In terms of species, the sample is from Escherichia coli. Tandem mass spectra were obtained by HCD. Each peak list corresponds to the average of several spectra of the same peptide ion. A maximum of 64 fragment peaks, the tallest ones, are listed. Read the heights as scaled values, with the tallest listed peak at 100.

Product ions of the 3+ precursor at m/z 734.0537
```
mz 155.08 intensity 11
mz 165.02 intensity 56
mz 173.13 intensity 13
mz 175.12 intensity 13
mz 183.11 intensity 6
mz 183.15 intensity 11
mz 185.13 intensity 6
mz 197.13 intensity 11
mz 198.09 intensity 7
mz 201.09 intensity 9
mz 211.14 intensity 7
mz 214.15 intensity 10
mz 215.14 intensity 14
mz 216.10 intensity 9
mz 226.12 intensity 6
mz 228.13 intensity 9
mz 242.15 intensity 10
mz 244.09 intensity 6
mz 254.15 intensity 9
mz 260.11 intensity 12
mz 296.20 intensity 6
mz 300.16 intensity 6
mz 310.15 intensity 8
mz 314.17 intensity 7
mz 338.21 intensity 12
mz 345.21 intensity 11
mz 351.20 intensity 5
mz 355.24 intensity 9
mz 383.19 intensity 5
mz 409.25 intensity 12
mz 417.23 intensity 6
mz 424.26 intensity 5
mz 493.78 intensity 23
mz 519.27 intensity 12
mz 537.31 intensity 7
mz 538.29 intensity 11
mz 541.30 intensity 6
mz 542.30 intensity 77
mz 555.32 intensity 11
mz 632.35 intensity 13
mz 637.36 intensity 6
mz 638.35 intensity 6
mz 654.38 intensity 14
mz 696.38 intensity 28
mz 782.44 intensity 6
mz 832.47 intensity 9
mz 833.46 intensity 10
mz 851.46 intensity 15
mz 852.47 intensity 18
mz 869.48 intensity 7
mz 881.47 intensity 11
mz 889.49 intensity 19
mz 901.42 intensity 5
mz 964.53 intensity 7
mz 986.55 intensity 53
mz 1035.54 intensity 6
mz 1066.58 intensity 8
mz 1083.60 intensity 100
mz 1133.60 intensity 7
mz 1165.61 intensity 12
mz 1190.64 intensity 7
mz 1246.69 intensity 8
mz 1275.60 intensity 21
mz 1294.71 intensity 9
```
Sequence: QLLAEVQSIC[+31.9898]PPGVTIMNVR (confidence 99%)
Calculated mass: 2199.1392 Da
Intensity explained: 64%
Bonds covered: 13 of 19
Taxon: Escherichia coli
Residues the ladder does not order: Q1-L2, A4-E5, I9-C10, V14-T15, M17-V19
Ion assignments: 155.08: int(PG), 175.12: y1, 185.13: int(LA), 197.13: int(TI-H2O), 198.09: int(QS-H2O), 201.09: int(AE), 214.15: a2, 215.14: int(TI), 216.10: int(QS), 228.13: int(VQ), 242.15: b2, 254.15: int(PGV), 300.16: int(AEV), 314.17: int(LAE), 338.21: b3-NH3, 351.20: int(PPGV), 355.24: b3, 409.25: b4-NH3, 493.78: y9++, 519.27: y4, 537.31: b5-H2O, 538.29: b5-NH3, 542.30: y10++, 555.32: b5, 632.35: y5, 637.36: b6-NH3, 654.38: b6, 782.44: b7, 832.47: y7, 851.46: b8-H2O, 869.48: b8, 889.49: y8, 986.55: y9, 1066.58: y10-NH3, 1083.60: y10